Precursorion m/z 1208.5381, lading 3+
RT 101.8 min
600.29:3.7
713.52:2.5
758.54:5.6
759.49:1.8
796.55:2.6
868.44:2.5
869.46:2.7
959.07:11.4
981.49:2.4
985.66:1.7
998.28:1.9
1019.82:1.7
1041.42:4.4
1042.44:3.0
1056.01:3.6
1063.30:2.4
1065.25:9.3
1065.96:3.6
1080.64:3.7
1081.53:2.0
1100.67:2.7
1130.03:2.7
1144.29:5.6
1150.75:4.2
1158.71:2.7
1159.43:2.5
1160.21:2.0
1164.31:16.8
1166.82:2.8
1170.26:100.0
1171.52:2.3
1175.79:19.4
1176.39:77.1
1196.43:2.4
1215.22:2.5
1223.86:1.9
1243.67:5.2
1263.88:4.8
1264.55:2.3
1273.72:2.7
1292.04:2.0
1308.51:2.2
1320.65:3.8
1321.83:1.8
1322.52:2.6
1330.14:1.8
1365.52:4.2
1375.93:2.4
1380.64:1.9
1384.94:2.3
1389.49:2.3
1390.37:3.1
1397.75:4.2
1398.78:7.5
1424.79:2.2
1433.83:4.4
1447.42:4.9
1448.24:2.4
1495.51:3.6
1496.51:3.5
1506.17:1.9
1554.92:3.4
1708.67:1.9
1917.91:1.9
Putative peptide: (ac)-MEDVTLHIVERPYSGFPDASS(ph)EGPEPTQGEAR (weak, 55%); else (ac)-MEDVTLHIVERPYSGFPDAS(ph)SEGPEPTQGEAR (weak, 40%)
Source protein: Caveolae-associated protein 1 (Cavin1, O54724)
Residues: 1-32
Protein's organism: Mus musculus
Peak labels (top candidate):
b5-H2O	600.29
b7	868.44
y8-H2O	869.46
b16²⁺	959.07
b8	981.49
y10	1041.42
y10 13C	1042.44
b18²⁺	1065.25
b9	1080.64
b19²⁺	1100.67
y21²⁺	1130.03
y11	1170.26
p-H3PO4³⁺	1175.79
b11	1365.52
b25-H3PO4²⁺	1384.94
y14-H3PO4	1397.75
y14	1495.51
y14 13C	1496.51
y29-H3PO4²⁺	1554.92

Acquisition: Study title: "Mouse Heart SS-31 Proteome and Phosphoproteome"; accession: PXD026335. Taxon: Mus musculus. Sample details: material: heart; extract: phosphopeptide enrichment (Fe-IMAC); method: LTQ Orbitrap Velos, CID ion trap MS/MS. Digestion enzyme: trypsin. Peptides were fragmented with CID. Fragment masses are of low resolution, good to about 0.5 m/z.